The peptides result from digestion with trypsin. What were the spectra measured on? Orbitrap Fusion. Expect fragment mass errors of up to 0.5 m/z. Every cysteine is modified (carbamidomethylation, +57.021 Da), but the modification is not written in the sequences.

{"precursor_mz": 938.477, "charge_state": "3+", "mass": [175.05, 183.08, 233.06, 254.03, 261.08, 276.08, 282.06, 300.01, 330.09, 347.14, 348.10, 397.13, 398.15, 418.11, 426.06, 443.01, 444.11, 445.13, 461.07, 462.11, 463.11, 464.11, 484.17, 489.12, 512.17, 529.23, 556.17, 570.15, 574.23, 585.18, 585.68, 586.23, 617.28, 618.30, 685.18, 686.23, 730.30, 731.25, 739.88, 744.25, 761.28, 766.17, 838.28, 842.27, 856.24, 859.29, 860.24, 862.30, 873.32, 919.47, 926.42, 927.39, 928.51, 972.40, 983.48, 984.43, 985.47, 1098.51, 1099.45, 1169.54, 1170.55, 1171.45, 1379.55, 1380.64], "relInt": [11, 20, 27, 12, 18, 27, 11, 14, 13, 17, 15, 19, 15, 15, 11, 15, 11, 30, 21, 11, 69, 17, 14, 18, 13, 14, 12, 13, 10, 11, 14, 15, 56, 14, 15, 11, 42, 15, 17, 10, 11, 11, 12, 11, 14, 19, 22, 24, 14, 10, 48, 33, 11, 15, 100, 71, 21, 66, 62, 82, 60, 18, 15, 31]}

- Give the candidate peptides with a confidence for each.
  {"SGANMIELGVPYSDPLADGPVIQAAATR": 0.99}

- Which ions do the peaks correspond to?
  y1 = 175.05, y2 = 276.08, b4 = 330.09, y3 = 347.14, y4 = 418.11, b5-H2O = 443.01, b5 = 461.07, y5 = 489.12, b6-H2O = 556.17, b6 = 574.23, y6 = 617.28, y6 iso1 = 618.30, b7-H2O = 685.18, y7 = 730.30, y7 iso1 = 731.25, b15^2 = 766.17, b9 = 873.32, y9 = 926.42, y9 iso1 = 927.39, b10 = 972.40, y10 = 983.48, y10 iso1 = 984.43, y11 = 1098.51, y12 = 1169.54, y12 iso1 = 1170.55, y14 = 1379.55

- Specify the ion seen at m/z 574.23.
  Peak m/z 574.23 -> b6: the first 6 residues (SGANMI), charge 1+.

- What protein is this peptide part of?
  Tryptophan synthase alpha chain (trpA, Q10W95), residues 44 to 71.